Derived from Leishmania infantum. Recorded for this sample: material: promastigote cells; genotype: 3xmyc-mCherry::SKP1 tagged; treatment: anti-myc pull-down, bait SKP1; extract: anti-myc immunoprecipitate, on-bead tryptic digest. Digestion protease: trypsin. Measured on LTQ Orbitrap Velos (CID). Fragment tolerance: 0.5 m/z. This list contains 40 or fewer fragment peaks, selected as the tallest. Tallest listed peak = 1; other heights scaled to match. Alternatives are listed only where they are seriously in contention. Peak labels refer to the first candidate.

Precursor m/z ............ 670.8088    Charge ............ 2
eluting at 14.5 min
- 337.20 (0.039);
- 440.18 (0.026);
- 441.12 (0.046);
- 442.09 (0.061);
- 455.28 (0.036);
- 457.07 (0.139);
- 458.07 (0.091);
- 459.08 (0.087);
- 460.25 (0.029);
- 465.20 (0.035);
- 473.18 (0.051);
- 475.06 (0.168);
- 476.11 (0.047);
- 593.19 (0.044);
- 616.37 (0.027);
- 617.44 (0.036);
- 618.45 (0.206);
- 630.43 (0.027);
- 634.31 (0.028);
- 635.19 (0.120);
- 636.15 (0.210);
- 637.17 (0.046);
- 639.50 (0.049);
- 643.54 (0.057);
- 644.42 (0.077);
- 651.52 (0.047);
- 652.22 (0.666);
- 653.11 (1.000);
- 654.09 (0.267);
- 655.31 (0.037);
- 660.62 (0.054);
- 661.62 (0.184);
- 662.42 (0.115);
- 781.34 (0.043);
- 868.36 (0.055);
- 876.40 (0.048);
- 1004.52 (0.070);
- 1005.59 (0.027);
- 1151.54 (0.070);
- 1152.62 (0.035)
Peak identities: y(3) 337.20; y(5) 465.20; y(7) 593.19; y(9) 781.34; y(10) 868.36; b(6) 473.18; b(11) 876.40; b(13) 1004.52; b(14) 1151.54; b(6)-H2O 455.28; p-H2O^2 661.62; b(13) iso1 1005.59; b(14) iso1 1152.62
Candidates:
1. ISGGGTSTSGAGAFGN (prob. 0.90)
Mods: none
Formula: C54H85N17O23
Intensity explained: 16%
Backbone bonds with an ion: 6 of 15
Observed mass: 1339.603 Da